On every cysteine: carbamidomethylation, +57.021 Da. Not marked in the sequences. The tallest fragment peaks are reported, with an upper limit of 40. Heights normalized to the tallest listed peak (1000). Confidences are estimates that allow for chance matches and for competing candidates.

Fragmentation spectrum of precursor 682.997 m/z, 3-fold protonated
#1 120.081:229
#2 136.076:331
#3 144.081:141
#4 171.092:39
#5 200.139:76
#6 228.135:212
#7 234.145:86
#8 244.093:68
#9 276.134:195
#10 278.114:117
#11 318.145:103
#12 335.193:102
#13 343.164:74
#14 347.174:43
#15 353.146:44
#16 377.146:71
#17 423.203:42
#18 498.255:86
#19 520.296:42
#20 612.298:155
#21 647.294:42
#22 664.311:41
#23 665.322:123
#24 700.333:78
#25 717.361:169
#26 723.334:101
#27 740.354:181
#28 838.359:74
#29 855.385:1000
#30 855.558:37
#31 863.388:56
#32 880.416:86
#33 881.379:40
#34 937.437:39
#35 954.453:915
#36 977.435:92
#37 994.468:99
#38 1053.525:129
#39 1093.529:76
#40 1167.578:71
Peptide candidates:
- ININDFYNVVDQNYTSK | confident
Formula: C91H135N23O31; Share of listed intensity explained: 84%; Backbone bonds with an ion: 11 of 16; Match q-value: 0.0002; Protein's organism: Trichoplusia ni; Measured neutral mass: 2045.969 Da
Identified fragments: imm(F) at 120.081, imm(Y) at 136.076, a(2) at 200.139, b(2) at 228.135, y(2) at 234.145, internal DQ at 244.093, internal YN at 278.114, y(3) at 335.193, internal IND at 343.164, internal NDF at 377.146, y(4) at 498.255, y(5) at 612.298, b(6)-NH3 at 700.333, b(6) at 717.361, y(6)-NH3 at 723.334, y(6) at 740.354, y(7)-NH3 at 838.359, y(7) at 855.385, b(7)-NH3 at 863.388, b(7) at 880.416, y(8)-NH3 at 937.437, y(8) at 954.453, b(8)-NH3 at 977.435, b(8) at 994.468, y(9) at 1053.525, b(9) at 1093.529, y(10) at 1167.578

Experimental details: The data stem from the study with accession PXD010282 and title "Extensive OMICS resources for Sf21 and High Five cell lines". Species in the dataset: Spodoptera frugiperda and Trichoplusia ni. Experimental condition: strain: High Five; material: cells; extract: tryptic peptides, high pH reversed-phase prefractionated; method: MaxQuant Andromeda peak list, HCD FTMS. Peptides were produced with trypsin as the protease. Fragment m/z values are singly charged equivalents where a charge could be assigned, and as recorded otherwise.